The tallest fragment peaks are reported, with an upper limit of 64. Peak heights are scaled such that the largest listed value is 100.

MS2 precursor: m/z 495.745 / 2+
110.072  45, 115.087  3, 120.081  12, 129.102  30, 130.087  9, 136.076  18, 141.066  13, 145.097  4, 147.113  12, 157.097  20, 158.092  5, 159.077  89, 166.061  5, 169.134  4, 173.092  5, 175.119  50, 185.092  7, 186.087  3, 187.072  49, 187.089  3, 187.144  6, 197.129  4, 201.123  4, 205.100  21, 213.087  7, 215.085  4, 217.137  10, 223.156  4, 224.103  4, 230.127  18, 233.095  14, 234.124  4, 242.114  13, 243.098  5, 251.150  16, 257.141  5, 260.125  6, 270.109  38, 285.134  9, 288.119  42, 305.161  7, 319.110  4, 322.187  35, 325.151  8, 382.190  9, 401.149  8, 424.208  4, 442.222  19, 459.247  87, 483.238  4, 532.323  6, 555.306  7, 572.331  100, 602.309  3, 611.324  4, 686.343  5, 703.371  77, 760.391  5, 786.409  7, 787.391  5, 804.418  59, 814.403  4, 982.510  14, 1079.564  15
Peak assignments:
| m/z | ion |
|---|---|
| 175.119 | y1 +R |
| 322.187 | y2 +F |
| 459.247 | y3 +H |
| 572.331 | y4 +I |
| 703.371 | y5 +M |
| 804.418 | y6 +T |
| 187.072 | b2 +DA |
| 288.119 | b3 +T |
| 158.092 | y1-17 |
| 305.161 | y2-17 |
| 442.222 | y3-17 |
| 555.306 | y4-17 |
| 686.343 | y5-17 |
| 786.409 | y6-18 |
| 787.391 | y6-17 |
| 270.109 | b3-18 |
| 401.149 | b4-18 |
| 159.077 | a2 |
| 260.125 | a3 |
| 145.097 | int. AT-28 |
| 173.092 | int. AT |
| 205.100 | int. TM-28 |
| 215.085 | int. TM-18 |
| 223.156 | int. IH-28 |
| 233.095 | int. TM |
| 251.150 | int. IH |
| 257.141 | int. HF-28 |
| 285.134 | int. HF |
| 382.190 | int. MIH |
| 483.238 | int. TMIH |
| 110.072 | imm. H |
| 120.081 | imm. F |
Possible sequences: {"DATMIHFR": "very strong, 99%"}
Explained intensity: 76%; Measured neutral mass: 989.475 Da; Stretches of unproven order: D1-A2

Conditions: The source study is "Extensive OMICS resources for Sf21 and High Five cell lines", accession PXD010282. Species in the dataset: Spodoptera frugiperda and Trichoplusia ni. Recorded for this sample: strain: Sf21; material: cells; extract: tryptic peptides, high pH reversed-phase prefractionated; method: MaxQuant Andromeda peak list, HCD FTMS. Proteolytic enzyme: trypsin. Note that fragments of known charge are reported as if singly charged.